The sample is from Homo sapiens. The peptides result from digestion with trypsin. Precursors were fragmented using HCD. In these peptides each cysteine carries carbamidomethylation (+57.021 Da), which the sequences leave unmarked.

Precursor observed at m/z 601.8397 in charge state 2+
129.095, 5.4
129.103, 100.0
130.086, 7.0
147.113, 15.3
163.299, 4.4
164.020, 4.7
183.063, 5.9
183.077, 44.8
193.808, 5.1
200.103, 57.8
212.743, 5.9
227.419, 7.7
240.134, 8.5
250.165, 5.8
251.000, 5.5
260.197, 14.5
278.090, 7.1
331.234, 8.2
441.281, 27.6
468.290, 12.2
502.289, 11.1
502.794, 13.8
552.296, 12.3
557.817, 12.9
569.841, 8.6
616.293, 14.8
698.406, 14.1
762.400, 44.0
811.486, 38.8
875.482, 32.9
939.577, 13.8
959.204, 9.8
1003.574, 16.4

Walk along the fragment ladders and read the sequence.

From precursor m/z 601.8397 and charge 2+, the neutral mass comes to 1201.665 Da.

y ions in order from the C-terminus, measured from water plus a proton (19.018):
y1 147.113: +128.095 = K
y2 260.197: +113.084 = L/I
y3 331.234: +71.037 = A
y4 468.290: +137.056 = H
y6 762.400: +294.110 = a gap that fits F + M(+15.99), or M + Y (order open)
y7 875.482: +113.082 = L/I
y8 1003.574: +128.092 = K
Step from the final y ion to the whole peptide (MH+): 199.10 = a gap that fits A + Q (order open)

In the b series, reading runs from the N-terminus and begins at a proton (1.007):
b2 200.103: +199.096 = a gap that fits A + Q (order open)
b4 441.281: +241.178 = a gap that fits K + L/I (order open)

What the steps support is [199.096 Da]KL[294.110 Da]HALK; they leave the rest open. L stands for leucine or isoleucine, which have the same mass.

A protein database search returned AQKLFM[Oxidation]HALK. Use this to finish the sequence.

The gap of 199.096 is AQ, calculated 199.096.
The gap of 294.110 is FM[Oxidation], calculated 294.104.
Total: 1201.664 Da calculated, 1201.665 Da from the precursor.

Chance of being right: 99%
Ion assignments:
129.103: y1-18
200.103: b2
183.077: b2-17
762.400: y6
811.486: y7-64
875.482: y7
441.281: b4
1003.574: y8
147.113: y1
260.197: y2
502.794: y8^2 13C
939.577: y8-64
468.290: y4
502.289: y8^2
569.841: p-64^2
331.234: y3
130.086: y1-17